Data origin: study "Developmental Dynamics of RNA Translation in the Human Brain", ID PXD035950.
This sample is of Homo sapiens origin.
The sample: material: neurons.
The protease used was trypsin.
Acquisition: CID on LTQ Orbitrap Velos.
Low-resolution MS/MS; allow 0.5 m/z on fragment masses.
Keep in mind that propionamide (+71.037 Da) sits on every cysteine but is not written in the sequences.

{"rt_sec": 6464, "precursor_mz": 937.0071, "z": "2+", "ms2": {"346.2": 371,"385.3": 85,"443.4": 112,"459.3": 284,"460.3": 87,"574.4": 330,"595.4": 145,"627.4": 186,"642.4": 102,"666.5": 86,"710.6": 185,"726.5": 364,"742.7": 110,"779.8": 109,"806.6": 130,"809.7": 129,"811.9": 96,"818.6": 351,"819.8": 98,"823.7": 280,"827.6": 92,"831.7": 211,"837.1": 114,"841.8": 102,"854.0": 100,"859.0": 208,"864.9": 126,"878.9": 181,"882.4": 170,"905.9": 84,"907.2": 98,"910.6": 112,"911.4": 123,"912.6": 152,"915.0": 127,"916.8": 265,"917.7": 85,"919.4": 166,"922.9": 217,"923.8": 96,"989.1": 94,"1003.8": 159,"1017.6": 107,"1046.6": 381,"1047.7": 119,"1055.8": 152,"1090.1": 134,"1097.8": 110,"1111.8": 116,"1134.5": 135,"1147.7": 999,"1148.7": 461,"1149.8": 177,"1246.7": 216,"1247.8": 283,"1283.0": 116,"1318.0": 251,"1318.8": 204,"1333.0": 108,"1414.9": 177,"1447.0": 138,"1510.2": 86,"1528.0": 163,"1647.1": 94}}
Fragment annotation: 346.2 is y4, 459.3 is y5, 460.3 is y5 13C, 574.4 is y6, 627.4 is b6, 726.5 is b7, 809.7 is b8-H2O, 818.6 is y8, 827.6 is b8, 1046.6 is y10, 1047.7 is y10 13C, 1055.8 is b10, 1147.7 is y11, 1148.7 is y11 13C, 1246.7 is y12, 1318.0 is y13, 1318.8 is y13 13C, 1414.9 is b13, 1447.0 is y14, 1528.0 is b14, 1647.1 is y16
Likeliest peptide: LLAEEAVTLDMLDLGAAK (prob. 99%)
Modifications: none | Elemental formula: C82H141N19O28S | Bonds covered: 10 of 17 | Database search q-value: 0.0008 | Species: Homo sapiens | Cleavage: one end was not made by the enzyme | Stretches of unproven order: A3-E4, L9-D10, M11-L12, G15-K18